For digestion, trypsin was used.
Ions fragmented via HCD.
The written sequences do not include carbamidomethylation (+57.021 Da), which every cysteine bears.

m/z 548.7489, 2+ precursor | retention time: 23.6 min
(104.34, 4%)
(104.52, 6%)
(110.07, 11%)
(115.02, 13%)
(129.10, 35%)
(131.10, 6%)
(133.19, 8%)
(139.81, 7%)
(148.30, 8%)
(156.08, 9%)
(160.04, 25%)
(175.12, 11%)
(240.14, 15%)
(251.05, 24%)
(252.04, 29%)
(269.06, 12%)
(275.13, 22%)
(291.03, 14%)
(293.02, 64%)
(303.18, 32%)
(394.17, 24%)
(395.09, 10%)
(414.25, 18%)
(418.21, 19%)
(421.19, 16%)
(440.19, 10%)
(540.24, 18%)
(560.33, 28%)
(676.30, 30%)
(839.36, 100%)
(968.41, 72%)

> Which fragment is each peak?
mz,ion
175.12,y1
303.18,y3
418.21,y4
676.30,y6
839.36,y7
968.41,y8
240.14,b2-H2O
540.24,prec-NH3^2+

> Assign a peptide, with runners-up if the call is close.
KEYEEDGAR
Confidence: secure